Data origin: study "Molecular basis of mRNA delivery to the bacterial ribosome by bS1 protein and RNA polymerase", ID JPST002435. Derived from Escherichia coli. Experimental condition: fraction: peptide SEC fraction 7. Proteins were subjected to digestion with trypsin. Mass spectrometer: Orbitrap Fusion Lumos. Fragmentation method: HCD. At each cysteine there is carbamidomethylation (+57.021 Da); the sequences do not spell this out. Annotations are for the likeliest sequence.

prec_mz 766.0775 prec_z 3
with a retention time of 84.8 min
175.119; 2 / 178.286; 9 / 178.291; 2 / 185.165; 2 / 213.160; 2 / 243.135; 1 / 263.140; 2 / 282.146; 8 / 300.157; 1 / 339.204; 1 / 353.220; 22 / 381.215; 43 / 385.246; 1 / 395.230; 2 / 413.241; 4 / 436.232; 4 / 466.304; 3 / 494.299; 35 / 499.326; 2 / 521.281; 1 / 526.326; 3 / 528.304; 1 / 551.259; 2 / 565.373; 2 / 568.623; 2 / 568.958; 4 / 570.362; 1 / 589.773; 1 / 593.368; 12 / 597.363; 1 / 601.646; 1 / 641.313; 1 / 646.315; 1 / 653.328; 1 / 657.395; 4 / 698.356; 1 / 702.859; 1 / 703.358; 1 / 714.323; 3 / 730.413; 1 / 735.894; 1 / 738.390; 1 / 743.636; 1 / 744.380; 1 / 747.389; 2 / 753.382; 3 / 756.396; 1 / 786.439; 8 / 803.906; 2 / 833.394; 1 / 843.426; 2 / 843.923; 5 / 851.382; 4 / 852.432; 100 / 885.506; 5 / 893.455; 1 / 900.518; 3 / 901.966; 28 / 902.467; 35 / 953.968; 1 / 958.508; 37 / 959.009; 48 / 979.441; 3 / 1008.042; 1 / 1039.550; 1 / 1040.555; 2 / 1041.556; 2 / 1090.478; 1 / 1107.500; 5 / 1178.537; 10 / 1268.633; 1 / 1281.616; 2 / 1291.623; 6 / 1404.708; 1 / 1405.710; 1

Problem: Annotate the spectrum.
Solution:
ion	m/z
y14(2+)	852.43
y16(2+) isotope	959.01
b4	381.22
y16(2+)	958.51
b5	494.30
y15(2+) isotope	902.47
y15(2+)	901.97
a4	353.22
b6	593.37
y9	1178.54
b3	282.15
y10	1291.62
y8	1107.50
y14-NH3(2+)	843.92
y6	851.38
int PTTL	413.24
y3	436.23
y7	979.44
a5	466.30
y12(2+)	753.38
y5	714.32
int PTTLL	526.33
y14-H2O(2+)	843.43
y13(2+)	803.91
int VL-CO	185.17
y1	175.12
a6	565.37
y4	551.26
int VL	213.16
y15-NH3(2+)	893.46
y9(2+)	589.77
int PTT	300.16
y17(2+)	1008.04
y10(2+)	646.32
y11 isotope	1405.71
y12-H2O(2+)	744.38
y11(2+) isotope	703.36
int PTTLLA	597.36
y8-NH3	1090.48
y11	1404.71
y11(2+)	702.86

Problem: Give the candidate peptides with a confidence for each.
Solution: [Gln->pyro-Glu]-QVAVLVPTTLLAQQHYDNFR
Match probability: 99%

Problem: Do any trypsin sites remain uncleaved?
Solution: Missed cleavages: none.

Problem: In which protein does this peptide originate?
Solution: Transcription-repair-coupling factor (mfd, P30958), residues 651 to 670.

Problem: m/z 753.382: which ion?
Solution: m/z 753.382 is labelled y12(2+), which refers to the last 12 residues (TLLAQQHYDNFR), charge 2+.